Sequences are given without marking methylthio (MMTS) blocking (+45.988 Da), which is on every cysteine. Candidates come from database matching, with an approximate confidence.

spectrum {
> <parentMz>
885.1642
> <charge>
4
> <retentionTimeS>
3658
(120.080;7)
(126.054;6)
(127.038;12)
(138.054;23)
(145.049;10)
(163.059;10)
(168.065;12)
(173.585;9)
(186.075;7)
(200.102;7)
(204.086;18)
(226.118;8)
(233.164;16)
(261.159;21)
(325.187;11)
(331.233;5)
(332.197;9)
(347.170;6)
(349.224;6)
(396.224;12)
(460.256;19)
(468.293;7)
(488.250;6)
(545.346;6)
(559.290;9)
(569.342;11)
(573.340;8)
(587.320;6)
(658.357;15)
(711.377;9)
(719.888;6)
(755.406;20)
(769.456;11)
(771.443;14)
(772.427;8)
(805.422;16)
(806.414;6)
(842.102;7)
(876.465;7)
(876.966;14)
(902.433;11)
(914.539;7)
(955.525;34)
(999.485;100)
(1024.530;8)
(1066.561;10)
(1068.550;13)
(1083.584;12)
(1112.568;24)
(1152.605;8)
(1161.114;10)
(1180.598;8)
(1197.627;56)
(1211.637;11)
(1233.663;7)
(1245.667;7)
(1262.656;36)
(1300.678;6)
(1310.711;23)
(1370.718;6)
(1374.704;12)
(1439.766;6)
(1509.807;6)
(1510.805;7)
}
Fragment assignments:
- y8, 914.539
- y11, 1233.663
- y12, 1370.718
- b2, 261.159
- a2, 233.164
- oxonium HexNAc fragment, 138.054
- oxonium HexNAc-2H2O, 168.065
- oxonium HexNAc-H2O, 186.075
- oxonium HexNAc, 204.086
- Y1^3+, 842.102
- Y0^2+, 1161.114
- Y1^2+, 1262.656
- imm(F), 120.080
Likeliest peptide: LFQPN[Glycan:HexNAc2Hex5]HTIHGFDLASINIQR [90%]
Chemical formula: C151H237N33O64 | Theoretical neutral mass: 3536.6305 Da | Share of listed intensity explained: 21% | Cleavages seen: 4 of 19 | Protein match: Lactoperoxidase (Lpo, Q5SW46) | Protein positions: 536-555 | Species: Mus musculus | Observed mass: 3536.628 Da

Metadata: Source species: Mus musculus. Recorded for this sample: material: lacrimal gland; strain: NOR/LtJ (NOD-derived); health: Sjögren's disease model (dry eye); time: 38 weeks of age; extract: urea lysate, S-Trap tryptic digest. Cleavage enzyme: trypsin. Instrument used: Orbitrap Fusion ETD. Fragmentation used: HCD.